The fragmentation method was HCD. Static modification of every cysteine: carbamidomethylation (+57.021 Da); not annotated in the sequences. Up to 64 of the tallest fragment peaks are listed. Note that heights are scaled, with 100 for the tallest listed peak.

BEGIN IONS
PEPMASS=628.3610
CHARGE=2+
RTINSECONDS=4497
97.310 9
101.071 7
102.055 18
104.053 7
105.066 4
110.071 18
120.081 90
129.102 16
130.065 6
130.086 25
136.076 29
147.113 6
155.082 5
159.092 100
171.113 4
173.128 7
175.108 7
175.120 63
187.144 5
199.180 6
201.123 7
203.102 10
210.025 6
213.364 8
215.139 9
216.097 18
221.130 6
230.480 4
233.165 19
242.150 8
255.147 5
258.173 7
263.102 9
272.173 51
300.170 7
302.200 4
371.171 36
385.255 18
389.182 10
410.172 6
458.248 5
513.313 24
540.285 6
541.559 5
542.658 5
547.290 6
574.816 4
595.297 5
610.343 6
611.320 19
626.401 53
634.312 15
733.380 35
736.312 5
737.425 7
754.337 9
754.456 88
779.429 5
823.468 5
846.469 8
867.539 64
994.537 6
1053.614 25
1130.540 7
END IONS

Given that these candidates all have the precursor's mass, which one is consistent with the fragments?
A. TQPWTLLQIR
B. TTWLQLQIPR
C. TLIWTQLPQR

Answer: B
b and y ions that find a matching peak: 1 for A, 10 for B and 3 for C.

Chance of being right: 99%
Interpreted peaks:
- 175.120: y_1
- 272.173: y_2
- 385.255: y_3
- 513.313: y_4
- 626.401: y_5
- 754.456: y_6
- 867.539: y_7
- 1053.614: y_8
- 203.102: b_2
- 389.182: b_3
- 255.147: y_2-NH3
- 737.425: y_6-NH3
- 371.171: b_3-H2O
- 175.108: a_2
- 242.150: int. LQ
- 300.170: int. WL
- 101.071: Imm-Q
- 159.092: Imm-W